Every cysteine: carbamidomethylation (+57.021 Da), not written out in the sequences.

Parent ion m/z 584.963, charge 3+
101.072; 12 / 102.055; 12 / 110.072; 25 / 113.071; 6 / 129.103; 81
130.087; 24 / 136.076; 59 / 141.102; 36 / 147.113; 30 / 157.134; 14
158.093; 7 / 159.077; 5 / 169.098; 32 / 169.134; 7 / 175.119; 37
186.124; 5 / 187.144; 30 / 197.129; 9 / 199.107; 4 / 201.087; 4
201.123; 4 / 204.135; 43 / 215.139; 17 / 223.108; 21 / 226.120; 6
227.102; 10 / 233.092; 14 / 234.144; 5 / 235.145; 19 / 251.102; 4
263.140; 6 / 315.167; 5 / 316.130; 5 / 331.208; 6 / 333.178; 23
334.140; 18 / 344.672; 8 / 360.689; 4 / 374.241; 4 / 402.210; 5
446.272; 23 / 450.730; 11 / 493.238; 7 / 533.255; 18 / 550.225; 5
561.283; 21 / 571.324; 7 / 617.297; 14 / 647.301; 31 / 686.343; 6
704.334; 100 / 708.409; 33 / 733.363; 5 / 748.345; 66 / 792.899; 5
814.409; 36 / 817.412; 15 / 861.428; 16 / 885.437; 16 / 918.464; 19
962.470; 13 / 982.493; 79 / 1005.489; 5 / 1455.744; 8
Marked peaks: 147.113 [y1 +K], 204.135 [y2 +G], 333.178 [y3 +E], 533.255 [y5 +AE], 647.301 [y6 +N], 748.345 [y7 +T], 861.428 [y8 +L], 962.470 [y9 +T], 1455.744 [y13], 792.899 [y14^2 +E], 561.283 [y15^3 +P], 169.098 [b2 +AP], 550.225 [b5 +EHD], 129.103 [y1-18], 130.087 [y1-17], 186.124 [y2-18], 315.167 [y3-18], 141.102 [a2], 102.055 [imm E], 110.072 [imm H]
Peptide: APEHDKLTLTNAEEGK
ID confidence: 99%
Elemental formula: C74H121N21O28 | Intensity explained: 41% | Bond coverage: 12 of 15 | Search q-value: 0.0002 | Precursor neutral mass: 1751.867 Da | Order not shown by the fragments: H4-D5, K6-L7, A12-E13

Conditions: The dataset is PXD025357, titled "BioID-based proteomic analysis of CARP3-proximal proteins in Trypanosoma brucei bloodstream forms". Organism of origin: Trypanosoma brucei. Sample conditions: material: cells; time: bloodstream form. Digestion was done with trypsin. Acquisition was done on Q Exactive. Fragments with a clear isotope pattern were recalculated as singly charged ions.